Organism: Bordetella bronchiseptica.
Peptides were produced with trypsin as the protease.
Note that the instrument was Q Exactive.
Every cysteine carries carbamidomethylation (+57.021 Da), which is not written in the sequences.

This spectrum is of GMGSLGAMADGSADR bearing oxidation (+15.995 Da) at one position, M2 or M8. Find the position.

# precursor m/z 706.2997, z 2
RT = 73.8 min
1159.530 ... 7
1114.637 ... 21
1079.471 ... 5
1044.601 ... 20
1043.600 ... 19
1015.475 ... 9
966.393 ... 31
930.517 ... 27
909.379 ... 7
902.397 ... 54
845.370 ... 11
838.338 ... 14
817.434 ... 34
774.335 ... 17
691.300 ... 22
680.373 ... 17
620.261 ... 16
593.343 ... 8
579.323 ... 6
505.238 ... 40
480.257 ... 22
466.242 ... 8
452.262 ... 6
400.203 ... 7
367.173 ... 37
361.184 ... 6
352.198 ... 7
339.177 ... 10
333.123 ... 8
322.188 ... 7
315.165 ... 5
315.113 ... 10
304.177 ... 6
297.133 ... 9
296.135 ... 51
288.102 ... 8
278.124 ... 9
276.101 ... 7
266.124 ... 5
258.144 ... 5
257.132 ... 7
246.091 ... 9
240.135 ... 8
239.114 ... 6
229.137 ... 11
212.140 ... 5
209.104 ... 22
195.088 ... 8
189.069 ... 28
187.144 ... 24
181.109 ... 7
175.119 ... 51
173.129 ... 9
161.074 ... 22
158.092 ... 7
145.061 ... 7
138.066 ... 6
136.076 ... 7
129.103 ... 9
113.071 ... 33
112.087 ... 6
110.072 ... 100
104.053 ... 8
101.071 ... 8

GMGSLGAM[Oxidation]ADGSADR, modified at M8. Compatible with b2 at 189.069, y8 at 838.338 and y10 at 966.393: M8. Not compatible: M2.

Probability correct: 99%
Assignments:
m/z 902.397: y10-CH4SO
m/z 175.119: y1
m/z 505.238: y5
m/z 966.393: y10
m/z 189.069: b2
m/z 691.300: y7
m/z 161.074: a2
m/z 774.335: b9-H2O
m/z 620.261: y6
m/z 838.338: y8
m/z 845.370: y9-CH4SO
m/z 315.113: b4-H2O
m/z 1015.475: y11-CH4SO
m/z 246.091: b3
m/z 104.053: immonium M
m/z 240.135: GSL-H2O internal
m/z 333.123: b4
m/z 276.101: MGS internal
m/z 909.379: y9
m/z 158.092: y1-NH3
m/z 1159.530: y13-CH4SO
m/z 112.087: immonium R-NH3
m/z 361.184: y3
m/z 258.144: GSL internal
m/z 1079.471: y11
m/z 315.165: GSLG internal
Probably co-isolated: TGHALLHTLYQR, 2+, precursor 705.39. Ions: b3 296.135, b4 367.173, y3 466.242, b5 480.257, y4 579.323, b6 593.343, y5 680.373, y6 817.434, y7 930.517, y8 1043.600, y9 1114.637